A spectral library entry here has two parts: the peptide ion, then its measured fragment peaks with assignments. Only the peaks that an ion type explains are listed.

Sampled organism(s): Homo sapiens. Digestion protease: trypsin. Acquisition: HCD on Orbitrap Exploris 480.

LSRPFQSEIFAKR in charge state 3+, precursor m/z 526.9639
521.318 / 100 [y4];
681.370 / 89 [y11-NH3^2];
175.119 / 55 [y1];
945.483 / 48 [b8];
733.392 / 44 [y12^2];
173.128 / 38 [a2];
634.398 / 38 [y5];
702.891 / 33 [b12^2];
850.475 / 32 [y7];
725.388 / 24 [y12-NH3^2+i];
365.211 / 24 [b6^2];
729.398 / 22 [b6];
374.252 / 21 [y3];
724.882 / 20 [y12-NH3^2];
261.161 / 19 [y4^2];
601.341 / 19 [b5];
357.227 / 19 [b3];
201.122 / 15 [b2];
573.349 / 14 [a5];
694.380 / 13 [b12-NH3^2];
763.443 / 13 [y6];
816.438 / 12 [b7]
P(correct): 0.99